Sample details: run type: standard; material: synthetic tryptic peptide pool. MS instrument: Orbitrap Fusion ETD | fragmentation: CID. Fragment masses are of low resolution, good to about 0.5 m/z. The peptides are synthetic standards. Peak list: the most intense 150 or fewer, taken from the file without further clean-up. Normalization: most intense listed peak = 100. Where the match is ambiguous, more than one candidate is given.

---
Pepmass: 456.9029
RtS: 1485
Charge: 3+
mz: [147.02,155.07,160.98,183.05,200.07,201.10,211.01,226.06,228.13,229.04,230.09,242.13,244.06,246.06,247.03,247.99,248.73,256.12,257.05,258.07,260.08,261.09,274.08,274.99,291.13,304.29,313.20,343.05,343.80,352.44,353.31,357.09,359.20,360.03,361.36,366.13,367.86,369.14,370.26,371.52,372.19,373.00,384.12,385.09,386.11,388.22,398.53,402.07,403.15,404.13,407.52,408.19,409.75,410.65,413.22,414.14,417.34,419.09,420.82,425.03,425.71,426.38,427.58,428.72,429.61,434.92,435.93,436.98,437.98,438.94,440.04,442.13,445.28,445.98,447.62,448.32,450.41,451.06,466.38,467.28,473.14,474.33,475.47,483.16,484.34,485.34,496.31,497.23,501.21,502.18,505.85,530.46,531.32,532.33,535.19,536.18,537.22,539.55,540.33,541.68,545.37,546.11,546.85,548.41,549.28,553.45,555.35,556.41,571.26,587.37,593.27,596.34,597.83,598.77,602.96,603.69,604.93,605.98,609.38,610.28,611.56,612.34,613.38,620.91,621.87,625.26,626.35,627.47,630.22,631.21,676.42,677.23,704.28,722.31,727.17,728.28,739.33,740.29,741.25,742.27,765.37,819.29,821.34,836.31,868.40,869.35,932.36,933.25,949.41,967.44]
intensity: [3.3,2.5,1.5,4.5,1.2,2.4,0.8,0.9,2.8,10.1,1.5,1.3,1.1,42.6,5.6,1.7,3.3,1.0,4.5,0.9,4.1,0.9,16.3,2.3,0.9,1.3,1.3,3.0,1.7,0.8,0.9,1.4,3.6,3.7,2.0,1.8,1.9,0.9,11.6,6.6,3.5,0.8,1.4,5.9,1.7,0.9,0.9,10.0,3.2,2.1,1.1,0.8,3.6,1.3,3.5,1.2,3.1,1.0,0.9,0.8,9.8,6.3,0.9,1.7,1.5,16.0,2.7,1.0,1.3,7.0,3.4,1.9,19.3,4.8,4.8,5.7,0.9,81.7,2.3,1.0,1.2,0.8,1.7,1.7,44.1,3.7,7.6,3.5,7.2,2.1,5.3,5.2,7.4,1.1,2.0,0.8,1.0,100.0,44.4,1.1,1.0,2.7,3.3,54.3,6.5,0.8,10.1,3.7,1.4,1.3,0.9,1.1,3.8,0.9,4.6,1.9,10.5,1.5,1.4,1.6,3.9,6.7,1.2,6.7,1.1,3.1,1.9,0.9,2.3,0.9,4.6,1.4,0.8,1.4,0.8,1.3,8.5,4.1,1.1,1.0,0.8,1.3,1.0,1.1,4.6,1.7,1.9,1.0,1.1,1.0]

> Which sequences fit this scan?
C[+57.0215]LQVENEHVLK 99%

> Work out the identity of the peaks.
147.02 = y1, 246.06 = a2, 260.08 = y2, 274.08 = b2, 359.20 = y3, 370.26 = y6^2, 385.09 = b3-17, 386.11 = b3-17+i, 402.07 = b3, 403.15 = b3+i, 425.71 = y7-18^2, 434.92 = y7^2, 451.06 = p-18^3, 484.34 = y8^2, 496.31 = y4, 501.21 = b4, 502.18 = b4+i, 505.85 = b8^2, 548.41 = y9^2, 555.35 = b9^2, 604.93 = y10^2, 625.26 = y5, 630.22 = b5, 631.21 = b5+i, 739.33 = y6, 740.29 = y6+i, 868.40 = y7, 869.35 = y7+i

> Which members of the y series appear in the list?
y1, y2, y3, y4, y5, y6, y7, y8, y9 and y10.

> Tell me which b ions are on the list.
b2, b3, b4, b5, b8 and b9.

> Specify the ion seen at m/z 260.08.
That's y2 at m/z 260.08, in other words the last 2 residues (LK), charge 1+.